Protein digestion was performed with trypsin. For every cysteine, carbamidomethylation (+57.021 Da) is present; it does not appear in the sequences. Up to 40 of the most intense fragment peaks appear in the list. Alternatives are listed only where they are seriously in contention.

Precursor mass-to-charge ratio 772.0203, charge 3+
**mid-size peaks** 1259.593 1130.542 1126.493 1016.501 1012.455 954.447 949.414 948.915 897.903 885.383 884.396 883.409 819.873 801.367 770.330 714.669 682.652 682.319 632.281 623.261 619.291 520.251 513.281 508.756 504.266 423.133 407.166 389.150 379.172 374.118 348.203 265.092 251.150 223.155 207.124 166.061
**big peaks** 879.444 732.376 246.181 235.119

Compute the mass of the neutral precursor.
2313.039 Da. Working: subtract the proton mass 1.00728 from the m/z, then multiply by 3.

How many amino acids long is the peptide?
The peptide has 19 residues.

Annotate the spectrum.
246.18 y2 +VK
504.27 y4 +EE
619.29 y5 +D
732.38 y6 +L
879.44 y7 +F
1016.50 y8 +H
508.76 y8²⁺
1130.54 y9 +N
1259.59 y10 +E
897.90 y14²⁺
954.45 y15²⁺ +I
682.32 y16³⁺ +H
714.67 y17³⁺ +P
407.17 b4
520.25 b5 +I
379.17 a4
348.20 PHI internal
374.12 DEE internal
389.15 ICD internal
423.13 CDF internal
623.26 PHICD internal
770.33 PHICDF internal
682.65 y16³⁺ M+1

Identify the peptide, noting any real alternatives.
GDPHICDFLENHFLDEEVK
Reliability: secure